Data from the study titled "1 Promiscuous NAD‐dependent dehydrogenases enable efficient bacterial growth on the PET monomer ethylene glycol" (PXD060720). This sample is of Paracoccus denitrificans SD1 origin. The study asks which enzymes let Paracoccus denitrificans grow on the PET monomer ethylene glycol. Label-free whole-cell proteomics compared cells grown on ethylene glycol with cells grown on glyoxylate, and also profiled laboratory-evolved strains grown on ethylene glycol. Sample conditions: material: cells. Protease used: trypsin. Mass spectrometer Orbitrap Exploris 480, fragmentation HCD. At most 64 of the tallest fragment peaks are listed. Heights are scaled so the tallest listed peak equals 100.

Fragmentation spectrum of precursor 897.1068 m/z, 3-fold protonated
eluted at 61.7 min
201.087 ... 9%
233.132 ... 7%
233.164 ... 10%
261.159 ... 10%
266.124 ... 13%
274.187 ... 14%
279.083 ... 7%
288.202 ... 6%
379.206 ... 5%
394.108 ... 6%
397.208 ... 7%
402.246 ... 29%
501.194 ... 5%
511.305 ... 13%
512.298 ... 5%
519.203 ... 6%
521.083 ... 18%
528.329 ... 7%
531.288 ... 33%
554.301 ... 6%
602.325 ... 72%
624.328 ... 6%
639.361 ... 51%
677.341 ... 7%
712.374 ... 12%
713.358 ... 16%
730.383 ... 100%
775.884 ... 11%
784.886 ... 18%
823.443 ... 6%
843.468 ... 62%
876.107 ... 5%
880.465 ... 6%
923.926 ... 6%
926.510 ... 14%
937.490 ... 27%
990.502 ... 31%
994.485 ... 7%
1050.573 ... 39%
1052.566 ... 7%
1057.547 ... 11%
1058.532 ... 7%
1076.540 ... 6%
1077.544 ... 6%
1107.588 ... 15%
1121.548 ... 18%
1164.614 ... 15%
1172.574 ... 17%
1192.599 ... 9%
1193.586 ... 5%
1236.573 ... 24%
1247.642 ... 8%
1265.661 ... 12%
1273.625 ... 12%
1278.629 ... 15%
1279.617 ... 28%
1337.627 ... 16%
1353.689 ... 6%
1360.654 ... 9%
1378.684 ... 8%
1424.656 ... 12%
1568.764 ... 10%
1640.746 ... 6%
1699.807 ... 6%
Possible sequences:
1. FLIHQPSGGIGGTSTDMM[Oxidation]IQAEQVR: 98%
Molecular formula: C114H185N33O38S2 | Monoisotopic mass: 2688.3000 Da | Precursor mass error: -0.5 ppm | Matched intensity: 82% | Backbone bonds with an ion: 20 of 24 | Protein match: ATP-dependent Clp protease proteolytic subunit (clpP, A1AXZ0) | Organism: Paracoccus denitrificans | Neutral mass: 2688.299 Da
Assignments:
201.087 ... 9% = int(AE)
233.132 ... 7% = ?
233.164 ... 10% = a(2)
261.159 ... 10% = b(2)
266.124 ... 13% = int(HQ)
274.187 ... 14% = y(2)
279.083 ... 7% = int(MM[Oxidation])
288.202 ... 6% = ?
379.206 ... 5% = int(IHQ)
394.108 ... 6% = int(DMM[Oxidation])
397.208 ... 7% = ?
402.246 ... 29% = y(3)
501.194 ... 5% = ?
511.305 ... 13% = b(4)
512.298 ... 5% = ?
519.203 ... 6% = ?
521.083 ... 18% = ?
528.329 ... 7% = ?
531.288 ... 33% = y(4)
554.301 ... 6% = b(11)²⁺
602.325 ... 72% = y(5)
624.328 ... 6% = b(13)-H2O²⁺
639.361 ... 51% = b(5)
677.341 ... 7% = ?
712.374 ... 12% = y(6)-H2O
713.358 ... 16% = y(6)-NH3
730.383 ... 100% = y(6)
775.884 ... 11% = b(16)-H2O²⁺
784.886 ... 18% = b(16)²⁺
823.443 ... 6% = b(7)
843.468 ... 62% = y(7)
876.107 ... 5% = ?
880.465 ... 6% = b(8)
923.926 ... 6% = b(18)²⁺
926.510 ... 14% = y(8)-CH4SO
937.490 ... 27% = b(9)
990.502 ... 31% = y(8)
994.485 ... 7% = ?
1050.573 ... 39% = b(10)
1052.566 ... 7% = ?
1057.547 ... 11% = y(9)-CH4SO
1058.532 ... 7% = ?
1076.540 ... 6% = ?
1077.544 ... 6% = ?
1107.588 ... 15% = b(11)
1121.548 ... 18% = y(9)
1164.614 ... 15% = b(12)
1172.574 ... 17% = y(10)-CH4SO
1192.599 ... 9% = ?
1193.586 ... 5% = ?
1236.573 ... 24% = y(10)
1247.642 ... 8% = b(13)-H2O
1265.661 ... 12% = b(13)
1273.625 ... 12% = y(11)-CH4SO
1278.629 ... 15% = ?
1279.617 ... 28% = ?
1337.627 ... 16% = y(11)
1353.689 ... 6% = ?
1360.654 ... 9% = y(12)-CH4SO
1378.684 ... 8% = ?
1424.656 ... 12% = y(12)
1568.764 ... 10% = b(16)
1640.746 ... 6% = ?
1699.807 ... 6% = b(17)